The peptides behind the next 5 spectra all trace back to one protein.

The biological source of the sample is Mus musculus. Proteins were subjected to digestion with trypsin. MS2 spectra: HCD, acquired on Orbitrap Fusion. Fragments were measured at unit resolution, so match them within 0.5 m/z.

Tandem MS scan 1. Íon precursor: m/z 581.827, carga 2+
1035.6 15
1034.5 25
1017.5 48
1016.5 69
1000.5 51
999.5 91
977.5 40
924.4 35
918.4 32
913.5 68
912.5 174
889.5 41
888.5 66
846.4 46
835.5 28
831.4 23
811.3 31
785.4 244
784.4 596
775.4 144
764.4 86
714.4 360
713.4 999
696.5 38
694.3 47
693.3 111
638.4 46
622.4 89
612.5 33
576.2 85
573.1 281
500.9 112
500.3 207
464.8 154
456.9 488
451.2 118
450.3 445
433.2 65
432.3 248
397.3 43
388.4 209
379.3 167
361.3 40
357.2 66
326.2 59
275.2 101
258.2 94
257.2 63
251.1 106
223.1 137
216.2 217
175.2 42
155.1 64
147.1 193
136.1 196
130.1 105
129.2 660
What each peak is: {"147.1": "y1", "275.2": "y2", "713.4": "y6", "357.2": "y6(2+)", "784.4": "y7", "912.5": "y8", "456.9": "y8(2+)", "251.1": "b2", "379.3": "b3", "450.3": "b4", "775.4": "b7", "888.5": "b8", "1016.5": "b9", "129.2": "y1-H2O", "257.2": "y2-H2O", "258.2": "y2-NH3", "696.5": "y6-NH3", "361.3": "b3-H2O", "432.3": "b4-H2O", "223.1": "a2", "388.4": "y3 or b7(2+)", "999.5": "y9 or b9-NH3", "573.1": "precursor-H2O(2+)", "451.2": "b4 isotope", "714.4": "y6 isotope", "785.4": "y7 isotope", "889.5": "b8 isotope", "913.5": "y8 isotope", "1017.5": "b9 isotope"}
Top candidate: YSKAPLDIQK - 99%

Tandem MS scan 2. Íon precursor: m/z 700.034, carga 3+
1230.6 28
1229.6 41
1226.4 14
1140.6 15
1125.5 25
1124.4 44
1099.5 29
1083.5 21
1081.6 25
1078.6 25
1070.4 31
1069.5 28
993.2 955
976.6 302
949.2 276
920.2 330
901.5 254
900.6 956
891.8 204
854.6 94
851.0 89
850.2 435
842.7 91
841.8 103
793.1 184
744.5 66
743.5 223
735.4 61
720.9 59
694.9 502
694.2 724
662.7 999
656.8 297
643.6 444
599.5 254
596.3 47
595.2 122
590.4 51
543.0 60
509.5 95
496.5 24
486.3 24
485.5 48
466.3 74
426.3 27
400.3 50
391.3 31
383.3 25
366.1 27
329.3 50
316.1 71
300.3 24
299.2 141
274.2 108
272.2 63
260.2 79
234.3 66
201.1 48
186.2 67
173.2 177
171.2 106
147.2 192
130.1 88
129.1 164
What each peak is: {"147.2": "y1", "260.2": "y2", "391.3": "y3", "509.5": "y8(2+)", "1229.6": "y10", "793.1": "y13(2+)", "850.2": "y14(2+)", "900.6": "y15(2+)", "643.6": "y16(3+)", "993.2": "y17(2+)", "662.7": "y17(3+)", "171.2": "b2", "299.2": "b3", "400.3": "b4", "1081.6": "b10", "854.6": "b15(2+)", "920.2": "b16(2+)", "976.6": "b17(2+)", "129.1": "y1-H2O", "891.8": "y15-H2O(2+)", "383.3": "b4-NH3", "743.5": "y12(2+) or b13-H2O(2+)", "694.2": "precursor-H2O(3+)", "1230.6": "y10 isotope"}
Top candidate: IGQTNVQKPDRHEGFMLK - 99%

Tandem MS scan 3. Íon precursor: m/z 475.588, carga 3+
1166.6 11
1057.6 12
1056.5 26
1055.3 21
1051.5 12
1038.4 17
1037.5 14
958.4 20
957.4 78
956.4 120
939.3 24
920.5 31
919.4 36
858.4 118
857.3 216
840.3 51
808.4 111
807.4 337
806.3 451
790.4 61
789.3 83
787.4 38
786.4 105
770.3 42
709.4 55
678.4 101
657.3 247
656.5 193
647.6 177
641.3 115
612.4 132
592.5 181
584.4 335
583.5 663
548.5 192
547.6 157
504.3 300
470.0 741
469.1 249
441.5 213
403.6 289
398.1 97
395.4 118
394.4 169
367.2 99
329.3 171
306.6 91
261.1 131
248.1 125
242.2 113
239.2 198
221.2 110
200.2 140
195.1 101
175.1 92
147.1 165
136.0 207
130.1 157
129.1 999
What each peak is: {"147.1": "y1", "261.1": "y2", "398.1": "y3", "641.3": "y5", "770.3": "y6", "857.3": "y7", "956.4": "y8", "1055.3": "y9", "592.5": "y10(2+)", "656.5": "y11(2+)", "242.2": "b2", "469.1": "b4", "129.1": "y1-H2O", "840.3": "y7-NH3", "939.3": "y8-NH3", "858.4": "y7 isotope", "957.4": "y8 isotope"}
Top candidate: LKQVVSEQDHNK - 99%

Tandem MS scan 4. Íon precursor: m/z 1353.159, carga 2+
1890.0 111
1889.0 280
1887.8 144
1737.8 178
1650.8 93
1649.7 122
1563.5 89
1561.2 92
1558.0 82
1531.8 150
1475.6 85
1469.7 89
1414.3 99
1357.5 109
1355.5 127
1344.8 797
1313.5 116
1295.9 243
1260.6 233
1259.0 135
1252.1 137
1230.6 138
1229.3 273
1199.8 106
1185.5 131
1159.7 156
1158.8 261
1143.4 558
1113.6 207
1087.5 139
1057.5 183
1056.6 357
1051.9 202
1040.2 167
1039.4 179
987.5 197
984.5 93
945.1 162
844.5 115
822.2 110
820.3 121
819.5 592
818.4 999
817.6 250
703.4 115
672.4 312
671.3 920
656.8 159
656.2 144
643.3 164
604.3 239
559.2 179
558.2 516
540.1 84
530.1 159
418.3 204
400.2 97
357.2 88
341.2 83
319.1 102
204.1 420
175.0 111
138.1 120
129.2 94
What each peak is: {"204.1": "y2", "319.1": "y3", "418.3": "y4", "604.3": "y6", "703.4": "y7", "817.6": "y8", "1056.6": "y11", "1143.4": "y12", "1230.6": "y13", "1531.8": "y16", "1887.8": "y20", "1295.9": "y26(2+)", "558.2": "b5", "671.3": "b6", "818.4": "b7", "1087.5": "b10", "1475.6": "b14", "1649.7": "b16", "1889.0": "b19", "400.2": "y4-H2O", "540.1": "b5-H2O", "530.1": "a5", "643.3": "a6", "559.2": "b5 isotope", "672.4": "b6 isotope", "819.5": "b7 isotope", "1057.5": "y11 isotope", "1650.8": "b16 isotope", "1890.0": "b19 isotope"}
Top candidate: DASFHIFPATSTAESSPAANVSVVDGK - 99%

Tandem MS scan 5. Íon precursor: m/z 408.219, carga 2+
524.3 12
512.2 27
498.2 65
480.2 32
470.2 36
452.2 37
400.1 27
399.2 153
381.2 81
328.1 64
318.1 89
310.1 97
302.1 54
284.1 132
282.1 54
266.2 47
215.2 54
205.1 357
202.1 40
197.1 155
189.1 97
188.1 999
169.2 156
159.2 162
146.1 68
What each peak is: {"205.1": "y1", "318.1": "y2", "215.2": "b2", "302.1": "b3", "498.2": "b5", "188.1": "y1-NH3", "197.1": "b2-H2O", "284.1": "b3-H2O", "381.2": "b4-H2O", "480.2": "b5-H2O", "470.2": "a5", "159.2": "imm(W)"}
Top candidate: VDSPVLW - 99%

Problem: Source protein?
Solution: Oxysterol-binding protein-related protein 6 (Osbpl6, Q8BXR9).

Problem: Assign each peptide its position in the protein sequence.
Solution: IGQTNVQKPDRHEGFMLK (78-95), YSKAPLDIQK (118-127), DASFHIFPATSTAESSPAANVSVVDGK (193-219), LKQVVSEQDHNK (428-439), VDSPVLW (953-959).

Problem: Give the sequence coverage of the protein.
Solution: 74 of 959 amino acid residues (8%).